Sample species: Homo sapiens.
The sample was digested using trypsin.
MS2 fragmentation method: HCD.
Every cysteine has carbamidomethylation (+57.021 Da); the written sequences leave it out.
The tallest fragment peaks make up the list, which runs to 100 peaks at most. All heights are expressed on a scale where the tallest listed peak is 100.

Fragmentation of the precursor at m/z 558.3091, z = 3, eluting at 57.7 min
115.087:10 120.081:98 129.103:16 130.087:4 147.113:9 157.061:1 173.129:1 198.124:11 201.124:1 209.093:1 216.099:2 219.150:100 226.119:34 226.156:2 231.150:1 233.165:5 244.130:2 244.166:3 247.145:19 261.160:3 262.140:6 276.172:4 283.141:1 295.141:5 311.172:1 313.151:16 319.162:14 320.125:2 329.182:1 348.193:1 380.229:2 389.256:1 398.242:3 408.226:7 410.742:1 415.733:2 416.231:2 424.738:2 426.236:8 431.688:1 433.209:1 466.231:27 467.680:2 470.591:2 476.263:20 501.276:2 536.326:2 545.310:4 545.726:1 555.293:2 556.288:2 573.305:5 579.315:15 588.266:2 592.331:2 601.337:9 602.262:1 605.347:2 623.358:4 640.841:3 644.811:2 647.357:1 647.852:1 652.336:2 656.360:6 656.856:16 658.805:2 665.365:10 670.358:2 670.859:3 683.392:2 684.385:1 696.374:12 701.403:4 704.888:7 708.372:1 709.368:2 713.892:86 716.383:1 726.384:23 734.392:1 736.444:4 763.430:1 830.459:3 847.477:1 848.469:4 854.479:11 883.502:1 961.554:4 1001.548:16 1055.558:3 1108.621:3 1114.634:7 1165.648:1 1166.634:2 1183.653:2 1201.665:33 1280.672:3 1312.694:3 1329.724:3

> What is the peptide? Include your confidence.
FVPQSLFKFIFGDK
Chance of being right: 99%

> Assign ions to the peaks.
120.081 imm(F), 129.103 y(1)-H2O, 130.087 y(1)-NH3, 147.113 y(1), 173.129 int(SL-CO), 198.124 int(PQ-CO), 201.124 int(SL), 216.099 int(QS), 219.150 a(2), 226.119 int(PQ), 233.165 int(LF-CO), 244.130 y(2)-H2O, 247.145 b(2), 261.160 int(LF), 262.140 y(2), 276.172 int(FK), 295.141 int(PQS-H2O), 311.172 int(QSL-H2O), 313.151 int(PQS), 319.162 y(3), 320.125 int(FGD), 329.182 int(QSL), 348.193 int(SLF), 389.256 int(LFK), 426.236 int(PQSL), 433.209 int(IFGD), 466.231 y(4), 476.263 y(12)+++, 501.276 y(8)++, 536.326 int(LFKF), 573.305 int(PQSLF), 579.315 y(5), 592.331 y(10)-H2O++, 601.337 y(10)++, 656.360 y(11)-H2O++, 656.856 y(11)-NH3++, 665.365 y(11)++, 701.403 int(PQSLFK), 704.888 y(12)-H2O++, 708.372 y(6)-H2O, 713.892 y(12)++, 726.384 y(6), 763.430 y(13)++, 854.479 y(7), 1001.548 y(8), 1114.634 y(9), 1183.653 y(10)-H2O, 1201.665 y(10), 1312.694 y(11)-NH3, 1329.724 y(11)